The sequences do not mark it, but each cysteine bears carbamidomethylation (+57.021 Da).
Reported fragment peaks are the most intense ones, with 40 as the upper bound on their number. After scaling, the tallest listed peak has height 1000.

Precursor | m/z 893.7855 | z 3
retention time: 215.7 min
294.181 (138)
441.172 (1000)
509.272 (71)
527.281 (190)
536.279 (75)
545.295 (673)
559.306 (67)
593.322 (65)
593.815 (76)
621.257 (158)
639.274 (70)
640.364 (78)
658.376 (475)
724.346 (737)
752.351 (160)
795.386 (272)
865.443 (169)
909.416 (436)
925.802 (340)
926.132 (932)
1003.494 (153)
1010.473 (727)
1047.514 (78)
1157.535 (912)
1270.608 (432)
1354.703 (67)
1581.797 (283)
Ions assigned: 294.181 -> y2 +FK; 536.279 -> y4 +NQ; 724.346 -> y6 +GM; 795.386 -> y7 +A; 909.416 -> y8 +N; 1010.473 -> y9 +T; 1157.535 -> y10 +F; 1270.608 -> y11 +L; 1581.797 -> y14 +PTL; 545.295 -> b6; 658.376 -> b7 +I; 527.281 -> b6-H2O; 640.364 -> b7-H2O; 441.172 -> internal PNND; 639.274 -> internal PNNDPT
Candidates:
1. VASSSLIPNNDPTLLFTNAGMNQFK (probable, 90%)
Chemical formula: C118H187N31O38S | Theoretical neutral mass: 2678.3374 Da | Error: -1.0 ppm | Protein's organism: Pseudomonas putida | Measured neutral mass: 2678.335 Da

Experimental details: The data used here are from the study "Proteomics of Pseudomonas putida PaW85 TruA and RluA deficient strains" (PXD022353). Species sampled: Pseudomonas putida KT2440. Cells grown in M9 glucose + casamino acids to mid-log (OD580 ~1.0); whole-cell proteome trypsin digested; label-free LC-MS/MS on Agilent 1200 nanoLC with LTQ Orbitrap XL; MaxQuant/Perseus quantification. Proteins were proteolysed with trypsin. MS instrument: LTQ Orbitrap XL.